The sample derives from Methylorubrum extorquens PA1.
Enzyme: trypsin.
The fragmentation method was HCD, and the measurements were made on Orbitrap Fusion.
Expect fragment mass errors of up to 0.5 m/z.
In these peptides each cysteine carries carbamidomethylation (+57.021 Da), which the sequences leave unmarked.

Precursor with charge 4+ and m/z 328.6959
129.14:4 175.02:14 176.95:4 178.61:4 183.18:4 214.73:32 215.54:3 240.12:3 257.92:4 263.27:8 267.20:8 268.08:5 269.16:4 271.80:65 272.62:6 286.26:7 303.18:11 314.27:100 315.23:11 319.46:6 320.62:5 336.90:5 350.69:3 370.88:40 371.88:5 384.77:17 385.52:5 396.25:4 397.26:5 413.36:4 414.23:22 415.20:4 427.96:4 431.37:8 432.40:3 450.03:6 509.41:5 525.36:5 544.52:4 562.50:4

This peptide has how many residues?
10 residues long.

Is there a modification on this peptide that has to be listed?
None.

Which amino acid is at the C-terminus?
That is arginine (R).

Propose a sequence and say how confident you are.
1. RRDNLILQQR - 0.99

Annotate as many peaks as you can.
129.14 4 a1
175.02 14 y1
176.95 4 none
178.61 4 none
183.18 4 none
214.73 32 b3(2+)
215.54 3 none
240.12 3 none
257.92 4 none
263.27 8 none
267.20 8 none
268.08 5 none
269.16 4 none
271.80 65 b4(2+)
272.62 6 none
286.26 7 none
303.18 11 y2
314.27 100 none
315.23 11 none
319.46 6 none
320.62 5 none
336.90 5 none
350.69 3 none
370.88 40 none
371.88 5 none
384.77 17 b6(2+)
385.52 5 none
396.25 4 none
397.26 5 none
413.36 4 none
414.23 22 y3-NH3
415.20 4 y3-NH3 M+1
427.96 4 none
431.37 8 y3
432.40 3 none
450.03 6 none
509.41 5 none
525.36 5 none
544.52 4 none
562.50 4 none

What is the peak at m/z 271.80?
The signal at m/z 271.80 is annotated b4(2+): the first 4 residues (RRDN), charge 2+.

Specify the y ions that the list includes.
y1, y2 and y3.

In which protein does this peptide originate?
DNA-directed RNA polymerase subunit beta' (rpoC, A9W8N9), residues 1376 to 1385.

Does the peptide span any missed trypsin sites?
2 in total, after R1 and R2.